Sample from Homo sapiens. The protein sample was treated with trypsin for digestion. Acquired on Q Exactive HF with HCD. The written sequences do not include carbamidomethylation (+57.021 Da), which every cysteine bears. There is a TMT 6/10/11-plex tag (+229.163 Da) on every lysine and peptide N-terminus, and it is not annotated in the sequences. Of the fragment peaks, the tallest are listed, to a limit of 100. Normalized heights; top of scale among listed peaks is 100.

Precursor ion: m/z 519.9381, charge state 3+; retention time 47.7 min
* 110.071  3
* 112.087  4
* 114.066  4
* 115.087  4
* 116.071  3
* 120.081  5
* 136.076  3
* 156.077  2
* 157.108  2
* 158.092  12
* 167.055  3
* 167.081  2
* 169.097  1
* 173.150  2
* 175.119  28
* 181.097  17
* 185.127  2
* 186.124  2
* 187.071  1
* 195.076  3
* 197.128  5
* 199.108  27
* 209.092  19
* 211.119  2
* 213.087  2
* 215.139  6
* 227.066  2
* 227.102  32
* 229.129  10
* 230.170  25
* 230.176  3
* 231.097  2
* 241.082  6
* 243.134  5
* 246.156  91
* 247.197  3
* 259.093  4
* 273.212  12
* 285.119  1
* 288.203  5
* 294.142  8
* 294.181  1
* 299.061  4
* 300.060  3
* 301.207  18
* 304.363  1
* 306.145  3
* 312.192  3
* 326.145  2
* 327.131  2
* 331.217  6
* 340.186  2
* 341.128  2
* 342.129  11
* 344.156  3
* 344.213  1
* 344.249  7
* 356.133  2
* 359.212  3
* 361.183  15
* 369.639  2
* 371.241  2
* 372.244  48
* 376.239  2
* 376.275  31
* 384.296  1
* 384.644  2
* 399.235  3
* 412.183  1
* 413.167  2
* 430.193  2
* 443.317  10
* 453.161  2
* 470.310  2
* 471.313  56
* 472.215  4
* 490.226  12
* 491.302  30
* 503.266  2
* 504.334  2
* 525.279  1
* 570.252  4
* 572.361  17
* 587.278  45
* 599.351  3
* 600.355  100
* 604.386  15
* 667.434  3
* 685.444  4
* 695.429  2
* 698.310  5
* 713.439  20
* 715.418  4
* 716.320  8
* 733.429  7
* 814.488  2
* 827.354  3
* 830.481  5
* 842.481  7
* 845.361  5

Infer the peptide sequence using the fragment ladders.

The neutral mass of the precursor (m/z 519.9381, 3+) is 1556.792 Da.

Start at 19.018 (water plus a proton) and follow the y series from the C-terminus:
y1 175.119: +156.101 = R
y2 246.156: +71.037 = A
y3 361.183: +115.027 = D
y4 490.226: +129.043 = E
y5 587.278: +97.052 = P
y6 716.320: +129.042 = E
y7 845.361: +129.041 = E
Interval from the last y ion to the full peptide (MH+): 712.44 = a gap of unknown composition

In the b series, reading runs from the N-terminus and begins at a proton (1.007):
b1 301.207: +300.200 = A with the terminal +229.16
b2 372.244: +71.037 = A
b3 471.313: +99.069 = V
b4 600.355: +129.042 = E
b5 713.439: +113.084 = L/I
b6 842.481: +129.042 = E

The matching sequence is AAVELEEPEDAR, which has a calculated mass of 1556.789 Da. The masses do not tell L from I, so that choice is not read from the ladders.

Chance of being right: 99%
Fragment assignments:
ion	m/z
imm. R-17	112.09
y1-18	157.11
y1-17	158.09
y1	175.12
y3(2+)	181.10
int DA	187.07
int EP-28	199.11
int EP-18	209.09
int EL-28	215.14
int EP	227.10
y2-17	229.13
cleaved tag	230.17
int EE-28	231.10
int EE-18	241.08
int EL	243.13
y2	246.16
int EE	259.09
a1	273.21
y5(2+)	294.14
b1	301.21
int PED	342.13
y3-17	344.16
a2	344.25
y3	361.18
b2	372.24
int PEDA	413.17
a3	443.32
b3	471.31
y4-18	472.22
y4	490.23
y5-17	570.25
a4	572.36
y5	587.28
b4	600.36
a5	685.44
b5-18	695.43
y6-18	698.31
b5	713.44
y6	716.32
a6	814.49
y7-18	827.35
b6	842.48
y7	845.36